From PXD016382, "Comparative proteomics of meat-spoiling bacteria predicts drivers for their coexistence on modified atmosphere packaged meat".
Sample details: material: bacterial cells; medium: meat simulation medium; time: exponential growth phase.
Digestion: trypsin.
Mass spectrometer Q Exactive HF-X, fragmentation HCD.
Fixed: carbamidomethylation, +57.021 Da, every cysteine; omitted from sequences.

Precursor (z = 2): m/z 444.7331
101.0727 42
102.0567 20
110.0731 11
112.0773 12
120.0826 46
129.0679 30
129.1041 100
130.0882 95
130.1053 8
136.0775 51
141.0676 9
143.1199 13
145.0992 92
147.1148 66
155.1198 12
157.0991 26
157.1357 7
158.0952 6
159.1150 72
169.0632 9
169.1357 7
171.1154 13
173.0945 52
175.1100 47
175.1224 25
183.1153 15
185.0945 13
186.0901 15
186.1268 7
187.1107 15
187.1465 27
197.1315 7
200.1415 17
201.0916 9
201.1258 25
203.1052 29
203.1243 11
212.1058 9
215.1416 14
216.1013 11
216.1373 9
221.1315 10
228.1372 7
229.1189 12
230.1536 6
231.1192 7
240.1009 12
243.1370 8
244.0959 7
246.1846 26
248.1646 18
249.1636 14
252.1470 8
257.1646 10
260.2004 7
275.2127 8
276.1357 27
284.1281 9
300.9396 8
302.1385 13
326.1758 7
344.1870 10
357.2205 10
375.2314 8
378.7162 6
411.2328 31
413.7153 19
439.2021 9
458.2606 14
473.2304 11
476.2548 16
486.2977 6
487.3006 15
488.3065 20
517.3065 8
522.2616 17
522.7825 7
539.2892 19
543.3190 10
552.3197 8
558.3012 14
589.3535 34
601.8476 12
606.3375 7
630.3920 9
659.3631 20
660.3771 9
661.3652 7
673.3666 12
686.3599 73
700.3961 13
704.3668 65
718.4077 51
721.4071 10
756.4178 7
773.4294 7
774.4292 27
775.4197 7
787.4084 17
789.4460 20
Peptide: TTFQYTK
Chance of being right: 98%
Molecular formula: C41H61N9O13 | Theoretical neutral mass: 887.4389 Da | Cleavages seen: 6 of 6 | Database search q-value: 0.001 | Observed mass: 887.452 Da | Order not shown by the fragments: none
Peaks accounted for: 147.1148 -> y1 | 248.1646 -> y2 | 411.2328 -> y3 | 539.2892 -> y4 | 686.3599 -> y5 | 787.4084 -> y6 | 203.1052 -> b2 | 129.1041 -> y1-H2O | 130.0882 -> y1-NH3 | 230.1536 -> y2-H2O | 522.2616 -> y4-NH3 | 185.0945 -> b2-H2O | 175.1100 -> a2 | 439.2021 -> internal FQY | 101.0727 -> Imm-Q | 120.0826 -> Imm-F | 136.0775 -> Imm-Y